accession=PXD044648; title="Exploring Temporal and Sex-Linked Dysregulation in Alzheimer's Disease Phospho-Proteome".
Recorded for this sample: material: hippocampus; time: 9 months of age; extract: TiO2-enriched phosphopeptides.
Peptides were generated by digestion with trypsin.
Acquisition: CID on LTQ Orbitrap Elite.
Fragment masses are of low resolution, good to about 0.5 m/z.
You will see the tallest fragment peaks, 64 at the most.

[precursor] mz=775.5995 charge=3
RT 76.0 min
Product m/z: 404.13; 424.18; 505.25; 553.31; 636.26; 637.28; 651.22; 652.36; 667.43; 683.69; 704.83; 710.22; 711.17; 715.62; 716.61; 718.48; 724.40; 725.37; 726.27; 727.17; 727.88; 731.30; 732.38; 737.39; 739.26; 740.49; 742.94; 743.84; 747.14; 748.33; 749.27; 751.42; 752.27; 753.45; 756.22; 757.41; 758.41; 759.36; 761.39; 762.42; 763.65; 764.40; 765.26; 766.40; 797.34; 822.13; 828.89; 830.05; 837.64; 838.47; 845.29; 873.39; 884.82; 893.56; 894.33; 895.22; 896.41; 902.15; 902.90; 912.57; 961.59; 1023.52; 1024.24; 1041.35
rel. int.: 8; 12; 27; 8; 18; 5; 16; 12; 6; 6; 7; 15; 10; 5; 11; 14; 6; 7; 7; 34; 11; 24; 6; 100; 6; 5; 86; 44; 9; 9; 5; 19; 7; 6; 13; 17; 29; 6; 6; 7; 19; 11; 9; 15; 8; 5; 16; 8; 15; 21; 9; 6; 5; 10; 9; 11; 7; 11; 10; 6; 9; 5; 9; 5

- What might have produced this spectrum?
  [-17.0265]-QGS[+79.9663]WEDEEDYEEEMTDNR
Estimated confidence: 99%

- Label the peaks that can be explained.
  404.13 is y3+; 424.18 is b4-H3PO4+; 505.25 is y4+; 553.31 is b5-H3PO4+; 636.26 is y5+; 637.28 is y5+ isotope; 651.22 is b5+ or y10++; 667.43 is b11-H3PO4++; 742.94 is precursor-H3PO4+++; 797.34 is b7-H3PO4+; 845.29 is b13++; 894.33 is y7+; 895.22 is b7+; 896.41 is b7+ isotope; 912.57 is b15-H3PO4++; 961.59 is b15++; 1023.52 is y8+; 1024.24 is b8+; 1041.35 is b9-H3PO4+

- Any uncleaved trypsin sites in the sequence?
  No missed sites.